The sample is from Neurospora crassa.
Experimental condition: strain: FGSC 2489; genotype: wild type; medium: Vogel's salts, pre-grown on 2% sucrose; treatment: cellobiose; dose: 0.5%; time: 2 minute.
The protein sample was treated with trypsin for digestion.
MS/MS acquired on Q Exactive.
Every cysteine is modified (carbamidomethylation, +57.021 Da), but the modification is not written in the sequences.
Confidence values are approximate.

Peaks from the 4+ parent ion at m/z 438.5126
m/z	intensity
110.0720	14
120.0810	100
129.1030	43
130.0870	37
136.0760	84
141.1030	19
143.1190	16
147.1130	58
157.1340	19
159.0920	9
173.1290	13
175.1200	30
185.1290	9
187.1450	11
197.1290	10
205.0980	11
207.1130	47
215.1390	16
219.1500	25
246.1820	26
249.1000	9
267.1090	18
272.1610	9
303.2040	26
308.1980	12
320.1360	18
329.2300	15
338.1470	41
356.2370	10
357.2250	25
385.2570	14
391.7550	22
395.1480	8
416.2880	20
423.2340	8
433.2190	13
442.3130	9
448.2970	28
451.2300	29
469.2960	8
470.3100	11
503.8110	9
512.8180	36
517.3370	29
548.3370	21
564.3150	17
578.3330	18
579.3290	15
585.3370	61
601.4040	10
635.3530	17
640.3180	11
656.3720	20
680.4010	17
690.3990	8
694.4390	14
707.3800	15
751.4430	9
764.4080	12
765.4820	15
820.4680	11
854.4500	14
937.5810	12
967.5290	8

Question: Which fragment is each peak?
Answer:
ion	m/z
y1	175.1200
y3	385.2570
y6++	356.2370
y7++	391.7550
y8++	448.2970
y9++	512.8180
y10++	548.3370
b3	357.2250
b4	470.3100
b5	585.3370
b6	656.3720
y6-NH3	694.4390
y7-NH3	765.4820
y9-H2O++	503.8110
a3	329.2300
a4	442.3130

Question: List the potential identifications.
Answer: RSILDAAEIAGLRPLR
Certainty: near certain, 99%

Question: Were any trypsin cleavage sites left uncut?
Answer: missed=1; after R1.

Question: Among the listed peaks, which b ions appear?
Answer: b3, b4, b5 and b6.

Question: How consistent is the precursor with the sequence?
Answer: 0.0 ppm, based on a calculated m/z of 438.5126.